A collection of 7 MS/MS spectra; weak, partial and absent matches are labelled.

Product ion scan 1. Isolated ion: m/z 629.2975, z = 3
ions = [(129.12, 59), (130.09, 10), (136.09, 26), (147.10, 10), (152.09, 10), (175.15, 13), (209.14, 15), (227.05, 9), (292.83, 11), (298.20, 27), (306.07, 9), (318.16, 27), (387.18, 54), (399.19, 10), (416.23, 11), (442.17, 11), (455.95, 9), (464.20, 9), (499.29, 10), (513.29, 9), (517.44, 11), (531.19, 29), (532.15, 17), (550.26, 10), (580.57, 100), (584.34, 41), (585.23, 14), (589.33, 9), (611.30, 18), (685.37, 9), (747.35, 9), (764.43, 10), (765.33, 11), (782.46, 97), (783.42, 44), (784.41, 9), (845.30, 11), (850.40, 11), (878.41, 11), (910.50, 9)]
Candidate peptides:
#1 HASSS(ph)PESLKPTPAPGSR: 45%
#2 HAS(ph)SSPESLKPTPAPGSR: 35%
#3 HASS(ph)SPESLKPTPAPGSR: 15%
Too few site-determining ions to place the modification firmly.
Assignments for the leading candidate: 175.15 y1+, 209.14 b2+, 292.83 y6++, 399.19 y4-NH3+, 416.23 y4+, 455.95 y9++, 531.19 y15+++, 550.26 b5+, 584.34 y6+, 585.23 y6+ M+1, 685.37 y7+, 765.33 b8-H3PO4+, 782.46 y8+, 783.42 y8+ M+1, 845.30 b8-H2O+, 878.41 b9-H3PO4+, 910.50 y9+

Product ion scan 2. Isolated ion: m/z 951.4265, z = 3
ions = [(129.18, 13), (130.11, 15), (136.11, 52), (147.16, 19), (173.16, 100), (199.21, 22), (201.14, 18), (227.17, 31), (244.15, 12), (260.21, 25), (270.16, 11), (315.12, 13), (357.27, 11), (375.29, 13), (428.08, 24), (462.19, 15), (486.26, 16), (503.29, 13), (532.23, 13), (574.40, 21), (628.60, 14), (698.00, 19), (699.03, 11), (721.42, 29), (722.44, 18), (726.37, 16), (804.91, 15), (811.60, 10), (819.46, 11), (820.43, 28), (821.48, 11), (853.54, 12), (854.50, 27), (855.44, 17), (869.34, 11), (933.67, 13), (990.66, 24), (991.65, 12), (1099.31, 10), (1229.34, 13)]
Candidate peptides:
#1 SLPELDRDKSDS(ph)ET(ph)EGLVFAQDLK: 40%
#2 SLPELDRDKS(ph)DS(ph)ETEGLVFAQDLK: 30%
#3 SLPELDRDKS(ph)DSET(ph)EGLVFAQDLK: 20%
Too few site-determining ions to place the modification firmly.
Assignments for the leading candidate: 129.18 y1-H2O+, 130.11 y1-NH3+, 147.16 y1+, 173.16 a2+, 201.14 b2+, 260.21 y2+, 270.16 a3+, 357.27 y3-H2O+, 375.29 y3+, 486.26 y4-NH3+, 503.29 y4+, 574.40 y5+, 721.42 y6+, 722.44 y6+ M+1, 811.60 b7+, 820.43 y7+, 821.48 y7+ M+1, 933.67 y8+, 990.66 y9+, 991.65 y9+ M+1, 1099.31 y18++, 1229.34 y21-H3PO4++

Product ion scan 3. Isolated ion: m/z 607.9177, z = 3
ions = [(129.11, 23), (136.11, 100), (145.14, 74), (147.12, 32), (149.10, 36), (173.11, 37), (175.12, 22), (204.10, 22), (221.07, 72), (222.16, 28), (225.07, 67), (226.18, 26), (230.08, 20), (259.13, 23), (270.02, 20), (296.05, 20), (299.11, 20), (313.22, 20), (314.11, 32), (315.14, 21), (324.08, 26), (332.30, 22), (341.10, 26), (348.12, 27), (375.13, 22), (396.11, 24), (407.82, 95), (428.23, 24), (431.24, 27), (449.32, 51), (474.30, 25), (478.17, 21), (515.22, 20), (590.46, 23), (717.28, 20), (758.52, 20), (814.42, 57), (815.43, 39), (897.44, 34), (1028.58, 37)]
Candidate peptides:
#1 TAGTSFMMT(ph)PY(ph)VVTR: 98%
Modifications: phosphorylation on T9 and phosphorylation on Y11 | Bonds covered: 7 of 14
Assignments: 145.14 a2+, 173.11 b2+, 175.12 y1+, 230.08 b3+, 259.13 y2-NH3+, 313.22 b4-H2O+, 375.13 y3+, 407.82 y6++, 449.32 y7-H3PO4++, 474.30 y4+, 717.28 y5+, 814.42 y6+, 815.43 y6+ M+1

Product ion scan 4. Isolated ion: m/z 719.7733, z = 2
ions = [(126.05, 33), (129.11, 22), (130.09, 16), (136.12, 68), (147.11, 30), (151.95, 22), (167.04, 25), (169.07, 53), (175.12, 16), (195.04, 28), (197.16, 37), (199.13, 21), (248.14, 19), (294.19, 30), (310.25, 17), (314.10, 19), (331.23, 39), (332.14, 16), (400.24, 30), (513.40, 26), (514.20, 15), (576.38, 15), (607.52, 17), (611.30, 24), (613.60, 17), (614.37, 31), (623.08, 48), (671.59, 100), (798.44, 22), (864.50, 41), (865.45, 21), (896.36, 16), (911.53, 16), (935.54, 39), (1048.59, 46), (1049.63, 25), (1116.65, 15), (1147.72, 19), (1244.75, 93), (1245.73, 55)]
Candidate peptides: no reliable match

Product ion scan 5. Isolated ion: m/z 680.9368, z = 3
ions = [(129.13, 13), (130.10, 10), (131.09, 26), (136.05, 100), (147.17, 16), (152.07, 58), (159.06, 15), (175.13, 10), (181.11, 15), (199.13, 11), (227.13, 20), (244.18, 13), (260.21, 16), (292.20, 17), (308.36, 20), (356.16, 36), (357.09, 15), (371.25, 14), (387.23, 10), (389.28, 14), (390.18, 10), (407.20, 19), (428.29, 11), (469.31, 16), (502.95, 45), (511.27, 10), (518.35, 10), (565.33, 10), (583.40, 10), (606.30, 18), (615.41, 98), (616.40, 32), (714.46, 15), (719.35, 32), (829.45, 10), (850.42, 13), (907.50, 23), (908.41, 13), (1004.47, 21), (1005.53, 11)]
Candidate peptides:
#1 SAYQDYDS(ph)DSDVPEELK: 50%
#2 SAYQDYDSDS(ph)DVPEELK: 40%
#3 SAYQDY(ph)DSDSDVPEELK: 5%
Too few site-determining ions to place the modification firmly.
Assignments for the leading candidate: 129.13 y1-H2O+, 131.09 a2+, 136.05 Y immonium, 147.17 y1+, 159.06 b2+, 260.21 y2+, 308.36 y5++, 371.25 y3-H2O+, 389.28 y3+, 518.35 y4+, 565.33 b5+, 615.41 y5+, 616.40 y5+ M+1, 714.46 y6+, 829.45 y7+

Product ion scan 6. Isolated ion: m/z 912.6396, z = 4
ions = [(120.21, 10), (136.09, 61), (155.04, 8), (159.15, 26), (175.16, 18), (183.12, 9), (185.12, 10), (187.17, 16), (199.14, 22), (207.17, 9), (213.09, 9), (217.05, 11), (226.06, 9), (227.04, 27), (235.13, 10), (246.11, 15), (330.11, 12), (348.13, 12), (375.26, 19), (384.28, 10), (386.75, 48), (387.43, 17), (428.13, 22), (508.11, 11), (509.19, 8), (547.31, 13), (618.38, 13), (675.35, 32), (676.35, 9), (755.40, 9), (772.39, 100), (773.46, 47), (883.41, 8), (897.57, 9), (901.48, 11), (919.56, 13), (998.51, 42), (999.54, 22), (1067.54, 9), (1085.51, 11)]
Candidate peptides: none found

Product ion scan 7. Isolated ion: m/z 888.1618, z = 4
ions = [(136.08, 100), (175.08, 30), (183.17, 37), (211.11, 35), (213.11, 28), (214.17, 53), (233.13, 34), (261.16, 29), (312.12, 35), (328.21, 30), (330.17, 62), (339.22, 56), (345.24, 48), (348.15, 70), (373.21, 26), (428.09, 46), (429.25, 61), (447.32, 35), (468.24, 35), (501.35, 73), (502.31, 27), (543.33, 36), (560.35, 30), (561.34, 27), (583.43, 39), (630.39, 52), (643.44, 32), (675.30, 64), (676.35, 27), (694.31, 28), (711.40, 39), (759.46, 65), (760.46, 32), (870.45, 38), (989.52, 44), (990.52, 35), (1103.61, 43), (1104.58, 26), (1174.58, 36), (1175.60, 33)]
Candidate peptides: no peptide assigned

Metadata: The sample was taken from Mus musculus. The mass spectrometer used for acquisition was Orbitrap Fusion Lumos. Fragments were measured at unit resolution, so match them within 0.5 m/z.